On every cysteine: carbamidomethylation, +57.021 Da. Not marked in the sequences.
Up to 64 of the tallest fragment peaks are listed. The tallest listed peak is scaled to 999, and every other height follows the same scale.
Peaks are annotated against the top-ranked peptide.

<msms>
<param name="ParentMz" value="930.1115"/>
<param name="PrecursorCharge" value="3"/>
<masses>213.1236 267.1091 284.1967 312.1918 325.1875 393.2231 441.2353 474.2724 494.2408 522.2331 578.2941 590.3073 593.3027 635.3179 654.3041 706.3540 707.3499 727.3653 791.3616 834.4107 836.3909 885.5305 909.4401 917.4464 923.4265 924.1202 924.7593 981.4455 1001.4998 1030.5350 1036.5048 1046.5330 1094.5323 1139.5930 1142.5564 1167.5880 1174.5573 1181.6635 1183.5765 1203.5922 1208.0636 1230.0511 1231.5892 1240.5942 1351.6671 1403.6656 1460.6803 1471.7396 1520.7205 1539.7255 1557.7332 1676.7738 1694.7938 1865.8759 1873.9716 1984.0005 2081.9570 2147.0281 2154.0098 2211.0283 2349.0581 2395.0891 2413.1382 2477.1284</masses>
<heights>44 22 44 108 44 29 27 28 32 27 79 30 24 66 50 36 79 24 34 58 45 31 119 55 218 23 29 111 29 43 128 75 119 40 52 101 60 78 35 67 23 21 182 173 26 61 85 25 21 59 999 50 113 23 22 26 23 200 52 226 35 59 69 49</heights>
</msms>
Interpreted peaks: y3 (393.2231), y5 (593.3027), y6 (707.3499), y7 (836.3909), y8 (923.4265), y9 (1036.5048), y10 (1183.5765), y11 (1240.5942), y12 (1403.6656), y13 (1460.6803), y14 (1557.7332), y15 (1694.7938), y19 (2154.0098), y20 (2211.0283), y21++ (1174.5573), y22 (2477.1284), b2 (213.1236), b3 (312.1918), b4 (441.2353), b5 (578.2941), b6 (635.3179), b7 (706.3540), b8 (834.4107), b9 (981.4455), b10 (1094.5323), b11 (1231.5892), b19 (2081.9570), y14-H2O (1539.7255), y15-H2O (1676.7738), y20-CH4SO (2147.0281), y21-CH4SO++ (1142.5564), y22-CH4SO (2413.1382), b9-CH4SO (917.4464), b10-CH4SO (1030.5350), b11-CH4SO (1167.5880), a3 (284.1967), a11 (1203.5922), internal-EH (267.1091), internal-PGYGF (522.2331)
Peptide: [+27.9949]-IAVEHGAQM[+15.9949]IHPGYGFLSENAEFAR
Conf.: 90%
Chemical formula: C124H182N34O38S
Error: +1.9 ppm
Matched intensity: 81%
Source protein: Pyruvate carboxylase (SMACR_05967, A0A8S8ZUM7)
Residues: 92-116
Order not fixed by the main ion series: I1-A2, A21-E22, F23-R25

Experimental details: Taxonomy: Sordaria macrospora. The peptides come from proteins digested with trypsin. Instrument = Q Exactive HF. Where isotope peaks gave a fragment's charge, it was converted to its singly charged m/z.